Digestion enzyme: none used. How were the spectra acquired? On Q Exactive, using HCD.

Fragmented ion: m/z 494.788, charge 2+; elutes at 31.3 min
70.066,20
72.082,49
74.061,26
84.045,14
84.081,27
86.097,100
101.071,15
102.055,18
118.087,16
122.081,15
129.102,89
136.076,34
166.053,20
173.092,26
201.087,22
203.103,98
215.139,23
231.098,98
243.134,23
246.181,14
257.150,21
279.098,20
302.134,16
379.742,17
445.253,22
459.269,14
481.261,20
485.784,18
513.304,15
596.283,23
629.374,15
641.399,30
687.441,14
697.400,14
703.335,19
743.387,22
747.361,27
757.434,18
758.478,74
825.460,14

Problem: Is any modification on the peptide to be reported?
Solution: No, nothing to report.

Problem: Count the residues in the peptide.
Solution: Number of residues: 9.

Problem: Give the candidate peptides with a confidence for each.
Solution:
  TEAEKIAKV | 0.99

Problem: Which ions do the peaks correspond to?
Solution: 72.082 [immonium V] | 74.061 [a1] | 84.045 [immonium E-H2O] | 84.081 [immonium K-NH3] | 86.097 [immonium L/I] | 102.055 [immonium E] | 118.087 [y1] | 173.092 [EA-CO internal] | 201.087 [EA internal] | 203.103 [a2] | 231.098 [b2] | 246.181 [y2] | 302.134 [b3] | 379.742 [y7++] | 485.784 [prec-H2O++] | 687.441 [y6] | 743.387 [b7] | 758.478 [y7]

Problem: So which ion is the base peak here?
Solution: The peak at m/z 86.097 is the ion immonium L/I, which here means the immonium ion of leucine or isoleucine.